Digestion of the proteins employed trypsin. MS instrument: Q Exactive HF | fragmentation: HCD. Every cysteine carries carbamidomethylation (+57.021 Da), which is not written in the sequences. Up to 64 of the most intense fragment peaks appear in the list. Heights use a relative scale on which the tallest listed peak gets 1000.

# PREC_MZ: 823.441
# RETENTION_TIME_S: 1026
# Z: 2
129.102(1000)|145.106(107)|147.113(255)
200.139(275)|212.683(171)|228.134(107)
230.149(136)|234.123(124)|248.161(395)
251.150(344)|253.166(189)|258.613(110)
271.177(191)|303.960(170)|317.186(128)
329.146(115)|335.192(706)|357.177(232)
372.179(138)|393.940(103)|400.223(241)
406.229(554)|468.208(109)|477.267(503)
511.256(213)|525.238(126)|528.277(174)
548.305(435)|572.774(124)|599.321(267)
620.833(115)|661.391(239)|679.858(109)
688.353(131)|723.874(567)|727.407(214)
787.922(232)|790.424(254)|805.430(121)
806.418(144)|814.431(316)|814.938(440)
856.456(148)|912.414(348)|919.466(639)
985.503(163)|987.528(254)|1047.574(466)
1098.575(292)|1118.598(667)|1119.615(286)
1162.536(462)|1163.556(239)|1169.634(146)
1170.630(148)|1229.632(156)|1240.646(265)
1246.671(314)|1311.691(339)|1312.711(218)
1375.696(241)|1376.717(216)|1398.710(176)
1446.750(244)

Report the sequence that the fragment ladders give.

The 2+ precursor ion, m/z 823.441, has neutral mass 1644.867 Da.

Starting from water plus a proton (19.018), the y series reads from the C-terminus:
y1 147.113: +128.095 = K
y2 248.161: +101.048 = T
y3 335.192: +87.031 = S
y4 406.229: +71.037 = A
y5 477.267: +71.038 = A
y6 548.305: +71.038 = A
y7 661.391: +113.086 = L/I
y8 790.424: +129.033 = E
y9 919.466: +129.042 = E
y10 1047.574: +128.108 = K
y11 1118.598: +71.024 = A
y12 1246.671: +128.073 = Q
y13 1375.696: +129.025 = E
y14 1446.750: +71.054 = A
Interval from the last y ion to the full peptide (MH+): 199.12 = a gap consistent with A + K

Reading the b ions from the N-terminus, with a proton (1.007) as the start:
b2 200.139: +199.132 = a gap consistent with A + K
b3 271.177: +71.038 = A
b4 400.223: +129.046 = E
b5 528.277: +128.054 = Q
b6 599.321: +71.044 = A
b7 727.407: +128.086 = K
b8 856.456: +129.049 = E
b9 985.503: +129.047 = E
b10 1098.575: +113.072 = L/I
b12 1240.646: +142.071 = tentatively A + A
b13 1311.691: +71.045 = A
b14 1398.710: +87.019 = S
Whole peptide (MH+, less water) minus the last b ion: 229.15 = a gap consistent with K + T

From these steps alone: {199.132}AEQAKEELAAASTK. Leu and Ile weigh the same, so both are written L.

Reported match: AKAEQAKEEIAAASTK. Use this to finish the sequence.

AK accounts for the 199.132 gap (calc. 199.132).
Calculated mass 1644.868 Da; observed 1644.867 Da.

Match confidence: 99%
Annotated peaks:
y1-18 129.102
y3 335.192
y11 1118.598
y9 919.466
y14^2 723.874
y4 406.229
y5 477.267
y10 1047.574
p-17^2 814.938
y6 548.305
y2 248.161
b13 1311.691
p-18^2 814.431
y12 1246.671
b10 1098.575
b2 200.139
b6 599.321
b12 1240.646
y1 147.113
y8 790.424
y14 1446.750
b4 400.223
y13 1375.696
y7 661.391
y15^2 787.922
b7 727.407
b5-17 511.256
b3 271.177
b3-18 253.166
b14 1398.710
b5 528.277
b9 985.503
y12-17 1229.632
b8 856.456
b11 isotope 1170.630
b11 1169.634
internal EEI 372.179
y2-18 230.149
y13^2 688.353
y3-18 317.186
b12^2 620.833
internal AEQ 329.146